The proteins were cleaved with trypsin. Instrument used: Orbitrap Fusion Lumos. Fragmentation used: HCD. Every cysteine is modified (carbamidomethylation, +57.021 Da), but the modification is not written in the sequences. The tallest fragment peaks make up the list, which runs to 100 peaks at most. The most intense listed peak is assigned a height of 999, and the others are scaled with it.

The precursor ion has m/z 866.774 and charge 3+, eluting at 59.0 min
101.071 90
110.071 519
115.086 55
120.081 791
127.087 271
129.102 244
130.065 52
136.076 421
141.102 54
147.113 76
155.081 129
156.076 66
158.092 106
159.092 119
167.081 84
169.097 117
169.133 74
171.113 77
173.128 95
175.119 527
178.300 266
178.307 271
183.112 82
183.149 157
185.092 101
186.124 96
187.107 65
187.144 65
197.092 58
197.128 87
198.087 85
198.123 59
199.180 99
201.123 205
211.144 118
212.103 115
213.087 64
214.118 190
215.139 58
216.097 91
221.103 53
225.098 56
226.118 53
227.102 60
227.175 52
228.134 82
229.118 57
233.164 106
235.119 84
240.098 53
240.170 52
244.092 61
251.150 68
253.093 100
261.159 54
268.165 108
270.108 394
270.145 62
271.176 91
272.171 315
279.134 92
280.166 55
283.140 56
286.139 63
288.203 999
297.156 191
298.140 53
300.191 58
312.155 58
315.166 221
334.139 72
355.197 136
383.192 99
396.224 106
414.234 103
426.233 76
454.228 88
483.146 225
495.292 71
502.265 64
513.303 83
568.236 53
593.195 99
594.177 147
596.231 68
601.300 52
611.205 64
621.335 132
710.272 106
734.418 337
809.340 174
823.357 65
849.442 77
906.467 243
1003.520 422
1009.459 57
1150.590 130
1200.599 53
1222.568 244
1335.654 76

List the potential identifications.
VNTVVVQHDDDLIFPGDLAFDLR
Probability correct: 0.99

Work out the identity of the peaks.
{"imm(Q)": 101.07, "imm(H)": 110.07, "imm(F)": 120.08, "PG-CO internal": 127.09, "PG internal": 155.08, "y1-NH3": 158.09, "TV-CO internal": 173.13, "y1": 175.12, "TV-H2O internal": 183.11, "a2": 186.12, "b2-NH3": 197.09, "NT-H2O internal": 198.09, "LI-CO internal": 199.18, "TV internal": 201.12, "b2": 214.12, "NT internal": 216.10, "HD-CO internal": 225.10, "LI internal": 227.18, "VQ internal": 228.13, "DL internal": 229.12, "IF-CO internal": 233.16, "HD internal": 253.09, "IF internal": 261.16, "PGD internal": 270.11, "y2-NH3": 271.18, "GDL internal": 286.14, "y2": 288.20, "b3-H2O": 297.16, "b3-NH3": 298.14, "TVV internal": 300.19, "b3": 315.17, "AFD internal": 334.14, "PGDL internal": 383.19, "b4-H2O": 396.22, "b4": 414.23, "PGDLA internal": 454.23, "HDDD internal": 483.15, "b5-H2O": 495.29, "y9(2+)": 502.27, "b5": 513.30, "PGDLAF internal": 601.30, "y5": 621.34, "y6": 734.42, "y7": 849.44, "y8": 906.47, "y9": 1003.52, "y10": 1150.59, "b11": 1222.57, "b12": 1335.65}

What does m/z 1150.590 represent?
The peak at m/z 1150.590 belongs to y10, i.e. the last 10 residues (FPGDLAFDLR), charge 1+.